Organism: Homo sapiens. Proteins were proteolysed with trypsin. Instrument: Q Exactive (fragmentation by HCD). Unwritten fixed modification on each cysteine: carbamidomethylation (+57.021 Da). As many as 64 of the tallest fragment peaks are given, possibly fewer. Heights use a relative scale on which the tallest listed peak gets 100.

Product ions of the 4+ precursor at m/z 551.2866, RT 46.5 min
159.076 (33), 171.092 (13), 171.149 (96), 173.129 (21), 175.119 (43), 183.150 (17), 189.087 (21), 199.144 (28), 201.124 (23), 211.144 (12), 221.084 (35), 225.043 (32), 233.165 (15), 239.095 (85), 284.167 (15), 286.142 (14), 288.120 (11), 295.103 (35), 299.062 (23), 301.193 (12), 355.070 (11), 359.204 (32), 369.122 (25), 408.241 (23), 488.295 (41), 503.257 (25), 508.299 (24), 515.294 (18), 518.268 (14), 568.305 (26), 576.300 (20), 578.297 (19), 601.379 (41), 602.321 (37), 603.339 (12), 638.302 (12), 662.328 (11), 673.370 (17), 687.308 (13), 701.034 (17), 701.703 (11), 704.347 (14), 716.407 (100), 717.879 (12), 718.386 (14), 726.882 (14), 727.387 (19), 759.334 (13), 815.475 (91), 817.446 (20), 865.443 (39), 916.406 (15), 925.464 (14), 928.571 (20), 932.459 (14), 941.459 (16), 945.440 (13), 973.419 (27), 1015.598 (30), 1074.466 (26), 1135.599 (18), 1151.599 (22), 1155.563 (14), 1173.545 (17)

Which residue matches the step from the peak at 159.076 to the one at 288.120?
The residue mass of glutamate (E) is 129.043, which matches the gap of 129.044.

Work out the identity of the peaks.
159.076 -> b2, 175.119 -> y1, 288.120 -> b3, 301.193 -> y5^2, 408.241 -> y7^2, 488.295 -> y4, 508.299 -> y9^2, 601.379 -> y5, 701.034 -> y19^3, 716.407 -> y6, 759.334 -> b7, 815.475 -> y7, 941.459 -> b18-H2O^2, 1015.598 -> y9, 1074.466 -> b10

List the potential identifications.
TGEADREVSEISIVDIANKR (prob. 0.99)

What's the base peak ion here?
m/z 716.407 corresponds to y6, i.e. the last 6 residues (DIANKR), charge 1+.

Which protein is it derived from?
Golgin subfamily B member 1 (GOLGB1, Q14789), residues 517 to 536.

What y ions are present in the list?
y1, y4, y5, y6, y7, y9 and y19.

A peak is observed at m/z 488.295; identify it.
The ion at m/z 488.295 is y4, corresponding to the last 4 residues (ANKR), charge 1+.